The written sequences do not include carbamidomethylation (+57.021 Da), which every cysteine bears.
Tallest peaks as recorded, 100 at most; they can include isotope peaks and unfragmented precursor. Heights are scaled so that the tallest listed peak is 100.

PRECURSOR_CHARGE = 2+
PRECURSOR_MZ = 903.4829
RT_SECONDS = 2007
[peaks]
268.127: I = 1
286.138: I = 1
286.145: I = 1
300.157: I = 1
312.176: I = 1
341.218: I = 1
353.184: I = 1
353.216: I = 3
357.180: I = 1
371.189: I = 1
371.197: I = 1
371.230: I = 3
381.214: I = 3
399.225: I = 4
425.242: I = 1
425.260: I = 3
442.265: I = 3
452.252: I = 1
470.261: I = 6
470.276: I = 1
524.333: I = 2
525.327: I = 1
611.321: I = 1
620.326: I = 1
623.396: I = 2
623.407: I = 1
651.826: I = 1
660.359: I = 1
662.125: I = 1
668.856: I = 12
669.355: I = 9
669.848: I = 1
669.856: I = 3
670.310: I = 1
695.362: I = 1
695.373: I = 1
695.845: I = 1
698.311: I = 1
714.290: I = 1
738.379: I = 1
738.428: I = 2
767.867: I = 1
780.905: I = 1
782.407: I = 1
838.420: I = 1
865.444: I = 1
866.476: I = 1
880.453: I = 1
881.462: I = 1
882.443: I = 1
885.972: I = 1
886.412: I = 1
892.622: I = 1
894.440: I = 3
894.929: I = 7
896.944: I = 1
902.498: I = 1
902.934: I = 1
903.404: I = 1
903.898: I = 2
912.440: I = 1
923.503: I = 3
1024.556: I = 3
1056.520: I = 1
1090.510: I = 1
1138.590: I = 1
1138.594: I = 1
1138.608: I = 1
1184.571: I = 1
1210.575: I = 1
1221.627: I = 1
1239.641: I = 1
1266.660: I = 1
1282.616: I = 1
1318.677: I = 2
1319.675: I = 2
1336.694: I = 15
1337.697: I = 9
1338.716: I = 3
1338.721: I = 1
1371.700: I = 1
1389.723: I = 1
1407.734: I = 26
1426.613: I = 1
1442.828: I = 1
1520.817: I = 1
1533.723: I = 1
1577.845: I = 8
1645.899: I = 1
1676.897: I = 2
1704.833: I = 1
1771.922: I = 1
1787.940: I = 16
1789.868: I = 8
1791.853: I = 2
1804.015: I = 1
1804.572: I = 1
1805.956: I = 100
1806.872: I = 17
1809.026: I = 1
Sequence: EVGIAPTNTGQDVVLHR
P(correct): 0.99
Alternative assignments: none found
Modifications: none
Formula: C77H128N24O26
Monoisotopic mass: 1804.9432 Da
Precursor mass error: +4.5 ppm
Matched intensity: 72%
Bonds covered: 15 of 16
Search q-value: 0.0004
Neutral mass: 1804.951 Da
Order taken from the database: H16-R17
Matched peaks: 268.127 b3-18, 286.138 b3, 312.176 y2, 341.218 int. VGIA, 371.230 a4, 381.214 b4-18, 399.225 b4, 425.260 y3, 442.265 a5, 452.252 b5-18, 470.261 b5, 524.333 y4, 611.321 y11-18^2, 620.326 y11^2, 623.396 y5, 668.856 y12^2, 669.355 y12^2 iso1, 669.856 y12^2 iso2, 695.362 y13-18^2, 695.845 y13-17^2, 738.428 y6, 780.905 y15-17^2, 782.407 b8, 865.444 b9-18, 866.476 y7, 923.503 y8, 1024.556 y9, 1138.594 y10, 1221.627 y11-18, 1239.641 y11, 1282.616 b13, 1318.677 y12-18, 1319.675 y12-18 iso1, 1336.694 y12, 1337.697 y12 iso1, 1389.723 y13-18, 1407.734 y13, 1520.817 y14, 1577.845 y15, 1676.897 y16, 1805.956 precursor

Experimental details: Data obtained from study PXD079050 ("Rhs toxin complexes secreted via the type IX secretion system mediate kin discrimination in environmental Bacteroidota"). Species sampled: Chryseobacterium nematophagum. Sample details: material: culture supernatant (secreted proteins); time: overnight culture; extract: TCA precipitation. Enzyme: trypsin. The spectra were recorded on timsTOF HT.